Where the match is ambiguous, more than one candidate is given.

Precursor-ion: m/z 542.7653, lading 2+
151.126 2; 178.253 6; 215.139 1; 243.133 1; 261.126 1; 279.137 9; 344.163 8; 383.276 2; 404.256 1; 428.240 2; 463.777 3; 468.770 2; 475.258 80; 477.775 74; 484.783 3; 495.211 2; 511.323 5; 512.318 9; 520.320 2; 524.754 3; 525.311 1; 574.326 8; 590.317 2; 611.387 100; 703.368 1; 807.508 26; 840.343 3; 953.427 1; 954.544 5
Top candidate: IITDFDM[+15.9949]TL
Posterior probability: 90%
Close rivals: none in contention
Modifications: oxidation on M7
Molecular formula: C48H77N9O17S
Precursor error: +0.2 ppm
Explained intensity: 2%
Bond coverage: 2 of 8
From protein: Cytosolic 5'-nucleotidase 3A (NT5C3A, Q9H0P0)
Species: Homo sapiens
Observed mass: 1083.516 Da
Peak labels: 840.343 -> y7-H2O, 495.211 -> y4, 590.317 -> b5, 215.139 -> y2-H2O, 953.427 -> b8
Probable second peptide in the scan: RLLEVPVM[+15.9949]L, charge 2, m/z 543.32; its peaks: 279.137 -> y2, 383.276 -> b3, 475.258 -> y4, 512.318 -> b4, 574.326 -> y5, 611.387 -> b5, 703.368 -> y6, 807.508 -> b7, 954.544 -> b8

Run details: The sample originates from Homo sapiens. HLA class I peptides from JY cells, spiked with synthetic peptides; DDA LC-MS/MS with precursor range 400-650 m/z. Experimental condition: strain: JY cell line. Protease: none. Fragmentation was done with CID.